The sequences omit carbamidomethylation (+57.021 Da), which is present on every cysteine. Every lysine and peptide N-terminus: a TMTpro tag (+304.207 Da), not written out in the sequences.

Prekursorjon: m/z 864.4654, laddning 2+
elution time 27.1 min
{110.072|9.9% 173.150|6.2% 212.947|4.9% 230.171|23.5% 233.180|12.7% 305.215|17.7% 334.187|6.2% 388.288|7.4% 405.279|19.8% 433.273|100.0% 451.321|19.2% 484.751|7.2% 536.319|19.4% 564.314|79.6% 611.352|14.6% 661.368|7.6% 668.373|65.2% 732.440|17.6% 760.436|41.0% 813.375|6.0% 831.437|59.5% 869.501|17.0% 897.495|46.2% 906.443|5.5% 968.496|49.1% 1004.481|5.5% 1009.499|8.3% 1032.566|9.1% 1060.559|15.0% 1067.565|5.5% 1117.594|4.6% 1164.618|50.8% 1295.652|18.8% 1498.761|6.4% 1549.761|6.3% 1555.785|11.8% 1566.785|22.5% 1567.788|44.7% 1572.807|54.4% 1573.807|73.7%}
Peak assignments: b1 = 433.273 | b2 = 564.314 | y3 = 668.373 | y4 = 831.437 | y7 = 1164.618 | y5 = 968.496 | b5 = 897.495 | b4 = 760.436 | a1 = 405.279 | a2 = 536.319 | y1 = 451.321 | y8 = 1295.652 | whole tag = 305.215 | a4 = 732.440 | a5 = 869.501 | b6 = 1060.559 | y2 = 611.352 | imm H = 110.072 | a6 = 1032.566 | b3 = 661.368 | y5²⁺ = 484.751 | internal-PVH = 334.187 | y6 = 1067.565
Best hit: QMPVHYGCK
P(correct): 0.99
Other possibilities: none
Modifications: only the fixed ones
Chemical formula: C64[13C]14H124N16[15N]4O19S2
Calculated monoisotopic mass: 1726.9144 Da
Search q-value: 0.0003
Organism: Homo sapiens

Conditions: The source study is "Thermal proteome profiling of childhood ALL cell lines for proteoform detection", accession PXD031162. Origin (species): Homo sapiens. Sample conditions: material: cells; health: childhood B cell precursor acute lymphoblastic leukemia; extract: soluble protein after heat treatment; fraction: 57. The protein sample was treated with trypsin for digestion. Which instrument and fragmentation? Q Exactive HF and HCD.